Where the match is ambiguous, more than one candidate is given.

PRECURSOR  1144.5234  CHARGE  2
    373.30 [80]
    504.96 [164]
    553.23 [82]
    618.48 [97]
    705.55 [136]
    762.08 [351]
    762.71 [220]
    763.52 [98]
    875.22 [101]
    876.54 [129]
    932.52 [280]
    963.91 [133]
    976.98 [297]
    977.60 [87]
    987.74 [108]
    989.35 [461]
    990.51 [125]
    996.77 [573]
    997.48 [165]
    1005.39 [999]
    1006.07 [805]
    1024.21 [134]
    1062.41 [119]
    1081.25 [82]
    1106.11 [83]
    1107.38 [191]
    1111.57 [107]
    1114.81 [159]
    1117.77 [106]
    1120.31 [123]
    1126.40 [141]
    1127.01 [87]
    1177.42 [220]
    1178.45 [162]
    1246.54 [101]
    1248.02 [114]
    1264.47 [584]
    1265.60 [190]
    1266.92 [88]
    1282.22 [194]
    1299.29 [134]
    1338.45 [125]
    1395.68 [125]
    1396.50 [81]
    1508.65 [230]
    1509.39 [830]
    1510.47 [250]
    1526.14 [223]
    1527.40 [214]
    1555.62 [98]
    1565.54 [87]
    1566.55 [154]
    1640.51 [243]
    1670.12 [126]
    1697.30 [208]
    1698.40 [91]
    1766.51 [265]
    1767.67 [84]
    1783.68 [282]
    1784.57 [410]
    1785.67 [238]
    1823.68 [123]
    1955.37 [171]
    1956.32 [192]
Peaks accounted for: 504.96 [y5], 762.08 [y8], 932.52 [y10], 989.35 [y11], 1120.31 [y12], 1177.42 [y13], 1264.47 [y14], 1395.68 [y15], 1509.39 [y16], 1640.51 [y17], 1784.57 [y19], 976.98 [y21++], 1005.39 [y22++], 1024.21 [b10], 1299.29 [b13], 1783.68 [b19], 1282.22 [b13-NH3], 1338.45 [b14-H2O], 1565.54 [b17-H2O], 1566.55 [b17-NH3], 1823.68 [b20-NH3], 875.22 [y9 or b9-H2O], 1766.51 [b19-NH3 or y19-H2O], 990.51 [y11 M+1], 1178.45 [y13 M+1], 1265.60 [y14 M+1], 1396.50 [y15 M+1], 1510.47 [y16 M+1], 1785.67 [y19 M+1]
Likeliest peptide: FMGPASGMNMSGMGGLGSLGDVSK
ID confidence: very strong, 99%
Calculated mass: 2287.0105 Da
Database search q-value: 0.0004
Source protein: Homeobox protein Nkx-2.1 (NKX2-1, P43699)
Position in protein: 128-151
Species: Homo sapiens

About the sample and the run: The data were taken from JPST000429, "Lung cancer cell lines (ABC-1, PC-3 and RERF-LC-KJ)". Sample origin: Homo sapiens. Sample details: strain: ABC-1; material: cells; health: lung adenocarcinoma. Proteins were subjected to digestion with trypsin. Tandem mass spectra were obtained on LTQ Orbitrap by means of CID fragmentation. Fragments were measured at unit resolution, so match them within 0.5 m/z.